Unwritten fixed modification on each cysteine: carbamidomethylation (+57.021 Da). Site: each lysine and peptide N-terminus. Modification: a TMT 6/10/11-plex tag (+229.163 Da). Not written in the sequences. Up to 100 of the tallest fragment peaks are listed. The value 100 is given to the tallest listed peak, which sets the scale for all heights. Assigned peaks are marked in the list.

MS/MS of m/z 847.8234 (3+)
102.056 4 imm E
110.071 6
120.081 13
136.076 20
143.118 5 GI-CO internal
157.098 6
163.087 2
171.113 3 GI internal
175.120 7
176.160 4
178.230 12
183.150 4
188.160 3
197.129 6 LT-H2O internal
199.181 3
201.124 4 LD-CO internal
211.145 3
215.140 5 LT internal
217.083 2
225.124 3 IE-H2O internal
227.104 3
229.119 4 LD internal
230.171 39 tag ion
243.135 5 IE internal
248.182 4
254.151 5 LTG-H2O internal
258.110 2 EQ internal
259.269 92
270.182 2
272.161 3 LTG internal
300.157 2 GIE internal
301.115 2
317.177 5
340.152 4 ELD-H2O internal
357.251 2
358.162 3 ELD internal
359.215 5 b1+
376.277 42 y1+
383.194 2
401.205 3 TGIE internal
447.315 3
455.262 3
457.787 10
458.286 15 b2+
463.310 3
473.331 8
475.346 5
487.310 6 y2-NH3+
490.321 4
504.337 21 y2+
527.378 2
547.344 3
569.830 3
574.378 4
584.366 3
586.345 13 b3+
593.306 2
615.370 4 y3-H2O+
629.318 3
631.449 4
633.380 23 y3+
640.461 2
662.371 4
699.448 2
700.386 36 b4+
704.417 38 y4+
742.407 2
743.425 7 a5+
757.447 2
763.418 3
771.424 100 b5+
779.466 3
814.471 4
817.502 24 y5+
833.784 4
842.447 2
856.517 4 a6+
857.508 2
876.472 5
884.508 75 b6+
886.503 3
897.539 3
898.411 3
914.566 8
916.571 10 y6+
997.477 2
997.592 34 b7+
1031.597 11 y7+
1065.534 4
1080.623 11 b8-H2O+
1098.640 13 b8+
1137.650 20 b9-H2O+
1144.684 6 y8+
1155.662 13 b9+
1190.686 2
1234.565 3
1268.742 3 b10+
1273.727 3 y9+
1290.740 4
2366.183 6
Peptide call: EVQNAILTGIELDVLAEQK, 0.99
Mods: only the fixed ones
Molecular formula: C107[13C]8H195N25[15N]2O36
Mass error: +0.7 ppm
Protein: Uncharacterized protein YutG (yutG, O32124)
Protein's organism: Bacillus subtilis
Observed mass: 2540.448 Da
Stretches of unproven order: none

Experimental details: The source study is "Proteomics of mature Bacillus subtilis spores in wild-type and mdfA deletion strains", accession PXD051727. Organism: Bacillus subtilis PY79. Conditions of this sample: strain: PY79; material: mature spores; extract: high pH reversed-phase peptide fraction; fraction: 3. Cleavage enzyme: trypsin. Measured on Orbitrap Fusion.